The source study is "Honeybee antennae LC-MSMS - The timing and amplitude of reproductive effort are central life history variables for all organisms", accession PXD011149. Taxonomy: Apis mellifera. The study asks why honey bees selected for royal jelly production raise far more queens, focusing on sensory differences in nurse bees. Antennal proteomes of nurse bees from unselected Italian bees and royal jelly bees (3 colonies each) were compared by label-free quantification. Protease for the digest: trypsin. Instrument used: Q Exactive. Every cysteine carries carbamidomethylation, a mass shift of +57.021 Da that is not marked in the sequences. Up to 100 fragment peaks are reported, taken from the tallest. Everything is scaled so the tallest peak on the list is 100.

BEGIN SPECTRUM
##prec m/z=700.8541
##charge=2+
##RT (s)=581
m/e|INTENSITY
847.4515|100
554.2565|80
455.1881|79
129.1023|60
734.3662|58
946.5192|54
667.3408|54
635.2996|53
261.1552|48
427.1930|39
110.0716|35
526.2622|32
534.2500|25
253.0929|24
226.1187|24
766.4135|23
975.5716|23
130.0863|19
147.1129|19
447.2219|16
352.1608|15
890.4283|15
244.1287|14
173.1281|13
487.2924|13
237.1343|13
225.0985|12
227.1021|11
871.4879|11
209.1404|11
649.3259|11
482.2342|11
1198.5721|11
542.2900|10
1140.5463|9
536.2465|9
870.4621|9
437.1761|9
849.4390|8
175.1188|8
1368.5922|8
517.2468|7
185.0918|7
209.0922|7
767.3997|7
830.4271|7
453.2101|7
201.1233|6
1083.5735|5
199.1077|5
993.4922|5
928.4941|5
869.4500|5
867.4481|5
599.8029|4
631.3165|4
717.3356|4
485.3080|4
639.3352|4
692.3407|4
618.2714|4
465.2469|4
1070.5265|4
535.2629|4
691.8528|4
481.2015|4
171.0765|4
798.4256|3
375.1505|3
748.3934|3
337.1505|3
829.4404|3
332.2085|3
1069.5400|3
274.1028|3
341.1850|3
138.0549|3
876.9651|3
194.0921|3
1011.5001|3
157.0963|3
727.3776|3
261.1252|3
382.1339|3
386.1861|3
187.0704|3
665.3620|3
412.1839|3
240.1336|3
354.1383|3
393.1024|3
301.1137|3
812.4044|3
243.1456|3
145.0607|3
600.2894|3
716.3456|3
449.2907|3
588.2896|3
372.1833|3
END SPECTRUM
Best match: TTDHVIVTSGENK
Confidence in the match: 99%
Alternatives: none
Modifications: none | Calculated mass: 1399.6943 Da | Matched intensity: 80% | Backbone bonds with an ion: 11 of 12 | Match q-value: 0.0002 | Protein match: Glucosidase II subunit alpha (551205, A0A7M7IXJ7) | Species: Apis mellifera | Order not shown by the fragments: none
Interpreted peaks: y(8) at 847.4515, b(5) at 554.2565, b(4) at 455.1881, y(1)-18 at 129.1023, y(7) at 734.3662, y(9) at 946.5192, b(6) at 667.3408, y(6) at 635.2996, y(2) at 261.1552, a(4) at 427.1930, imm. H at 110.0716, a(5) at 526.2622, y(5) at 534.2500, DH internal at 253.0929, b(7) at 766.4135, y(1)-17 at 130.0863, y(1) at 147.1129, y(4) at 447.2219, DHV internal at 352.1608, y(2)-17 at 244.1287, VT-28 internal at 173.1281, HV internal at 237.1343, DH-28 internal at 225.0985, HV-28 internal at 209.1404, b(6)-18 at 649.3259, y(10)^2 at 542.2900, b(11) at 1140.5463, b(5)-18 at 536.2465, b(4)-18 at 437.1761, b(8)-18 at 849.4390, b(2)-18 at 185.0918, y(8)-17 at 830.4271, TDHV internal at 453.2101, VT internal at 201.1233, y(10) at 1083.5735, b(10)-18 at 993.4922, b(8) at 867.4481, y(11)^2 at 599.8029, y(7)-17 at 717.3356, parent-17^2 at 692.3407, y(6)-17 at 618.2714, y(9)-17^2 at 465.2469, parent-18^2 at 691.8528, TSGE internal at 375.1505, b(7)-18 at 748.3934, y(8)-18 at 829.4404, SGE internal at 274.1028, b(10) at 1011.5001, GE internal at 187.0704, TDH internal at 354.1383, GEN internal at 301.1137, y(2)-18 at 243.1456, SG internal at 145.0607, y(7)-18 at 716.3456, y(3)-18 at 372.1833